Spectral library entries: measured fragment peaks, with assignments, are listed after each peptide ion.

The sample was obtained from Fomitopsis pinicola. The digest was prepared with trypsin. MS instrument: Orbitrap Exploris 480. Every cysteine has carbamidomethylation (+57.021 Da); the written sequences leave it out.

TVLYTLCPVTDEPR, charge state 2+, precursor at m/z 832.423
	226.562 1.000
	813.409 0.422 [y7]
	973.444 0.370 [y8]
	201.124 0.345 [b2]
	1021.524 0.216
	272.172 0.204 [y2]
	329.129 0.202
	1187.585 0.193 [y10]
	186.124 0.189
	428.201 0.177
	835.460 0.153
	401.218 0.151 [y3]
	1192.628 0.146
	314.208 0.137 [b3]
	173.129 0.131 [a2]
	1181.578 0.128
	174.780 0.121
	724.868 0.120
	199.180 0.114
	187.123 0.111
	1191.630 0.109
	755.328 0.105
Confidence in the match: very high